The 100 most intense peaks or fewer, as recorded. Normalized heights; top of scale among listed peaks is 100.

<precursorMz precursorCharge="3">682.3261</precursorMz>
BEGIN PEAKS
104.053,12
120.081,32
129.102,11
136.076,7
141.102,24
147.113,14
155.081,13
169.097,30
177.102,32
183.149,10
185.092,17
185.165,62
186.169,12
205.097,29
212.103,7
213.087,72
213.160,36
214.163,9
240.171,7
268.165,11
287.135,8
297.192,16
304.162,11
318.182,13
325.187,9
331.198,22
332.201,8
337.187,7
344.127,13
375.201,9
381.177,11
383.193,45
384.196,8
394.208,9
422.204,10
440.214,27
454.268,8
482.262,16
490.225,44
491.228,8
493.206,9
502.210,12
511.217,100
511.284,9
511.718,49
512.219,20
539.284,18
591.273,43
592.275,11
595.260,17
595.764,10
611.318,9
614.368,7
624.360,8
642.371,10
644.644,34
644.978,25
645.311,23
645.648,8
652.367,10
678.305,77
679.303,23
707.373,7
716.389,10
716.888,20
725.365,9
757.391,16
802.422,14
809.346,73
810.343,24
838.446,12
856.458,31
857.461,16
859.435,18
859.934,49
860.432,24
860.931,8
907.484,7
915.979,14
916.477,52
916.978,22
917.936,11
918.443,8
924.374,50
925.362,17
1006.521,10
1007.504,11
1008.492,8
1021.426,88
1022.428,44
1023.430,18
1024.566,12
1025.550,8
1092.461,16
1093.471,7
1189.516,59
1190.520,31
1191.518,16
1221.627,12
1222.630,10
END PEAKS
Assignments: y2+ +RE (304.162), y4+ +GE (490.225), y5+ +T (591.273), y6+ +S (678.305), y7+ +M (809.346), y8+ +D (924.374), y9+ +P (1021.426), y9++ (511.217), y10+ +A (1092.461), y11+ +P (1189.516), y11++ (595.260), b2+ +GF (205.097), b3+ +I (318.182), b4+ +G (375.201), b8+ (757.391), b9+ +V (856.458), y2-NH3+ (287.135), y9-H2O++ (502.210), b9-H2O+ (838.446), a2+ (177.102), int. PA-CO (141.102), int. GP (155.081), int. PA (169.097), int. PD-CO (185.092), int. GPG (212.103), int. PD (213.087), int. IGP (268.165), int. IGPG (325.187), int. PDM (344.127), int. PAPD (381.177), int. PGID (383.193), int. PGIDV (482.262), int. PAPDM (512.219), M immonium (104.053), F immonium (120.081), int. PGID iso1 (384.196), y4+ iso1 (491.228), y9++ iso1 (511.718), y5+ iso1 (592.275), y11++ iso1 (595.764), y6+ iso1 (679.303), y7+ iso1 (810.343), b9+ iso1 (857.461), y9+ iso1 (1022.428), y9+ iso2 (1023.430), y10+ iso1 (1093.471), y11+ iso1 (1190.520), y11+ iso2 (1191.518)
Candidate peptides:
1. GFIGPGIDVPAPDMSTGERE, 99%
Molecular formula: C88H137N23O31S; Calculated monoisotopic mass: 2043.9572 Da; Intensity explained: 62%; Bond coverage: 13 of 19; Neutral mass: 2043.956 Da; Order not fixed by the main ion series: G1-F2, P5-D8, G17-E18, R19-E20

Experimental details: The biological source of the sample is Homo sapiens. Ion dissociation was performed by HCD.